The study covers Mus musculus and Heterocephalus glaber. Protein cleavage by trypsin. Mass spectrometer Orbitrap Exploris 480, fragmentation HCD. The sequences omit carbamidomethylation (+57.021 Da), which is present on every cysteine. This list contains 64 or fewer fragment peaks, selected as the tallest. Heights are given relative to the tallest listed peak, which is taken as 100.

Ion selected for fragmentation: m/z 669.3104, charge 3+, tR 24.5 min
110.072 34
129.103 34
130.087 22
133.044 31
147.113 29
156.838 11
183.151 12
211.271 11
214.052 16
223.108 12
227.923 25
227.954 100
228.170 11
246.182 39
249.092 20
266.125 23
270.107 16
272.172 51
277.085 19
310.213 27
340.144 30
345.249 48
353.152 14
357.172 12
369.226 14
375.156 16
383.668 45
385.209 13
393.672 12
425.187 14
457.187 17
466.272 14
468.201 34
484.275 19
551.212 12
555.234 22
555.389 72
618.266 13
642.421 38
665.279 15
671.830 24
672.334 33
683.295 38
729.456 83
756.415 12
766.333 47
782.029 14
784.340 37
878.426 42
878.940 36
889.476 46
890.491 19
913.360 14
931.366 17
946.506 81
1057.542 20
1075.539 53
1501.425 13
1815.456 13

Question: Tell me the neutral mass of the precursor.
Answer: 2004.909 Da. Working: subtract the proton mass 1.00728 from the m/z, then multiply by 3.

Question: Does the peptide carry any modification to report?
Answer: Yes, list oxidation on M8.

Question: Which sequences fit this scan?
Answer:
- AMHQSQTM(ox)EGCSSPIVVK | 0.99

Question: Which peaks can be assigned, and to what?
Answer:
- y1, 147.113
- y2, 246.182
- y3, 345.249
- y5, 555.389
- y6, 642.421
- y7, 729.456
- y8, 889.476
- y9, 946.506
- y10, 1075.539
- b3, 340.144
- b4, 468.201
- b5, 555.234
- b6, 683.295
- b7, 784.340
- b8, 931.366
- y1-H2O, 129.103
- y1-NH3, 130.087
- y2-H2O, 228.170
- y10-H2O, 1057.542
- b6-H2O, 665.279
- b7-H2O, 766.333
- b7-H2O++, 383.668
- b8-H2O, 913.360
- b8-H2O++, 457.187
- int. TM(ox), 249.092
- int. HQ, 266.125
- int. M(ox)E, 277.085
- int. PIV, 310.213
- int. SSPI, 385.209
- imm(H), 110.072
- imm(C(cam)), 133.044

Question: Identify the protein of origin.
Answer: CUGBP Elav-like family member 2 (Celf2, Q9Z0H4, Mus musculus), residues 191 to 208; it is shared, with other genes numbering 2.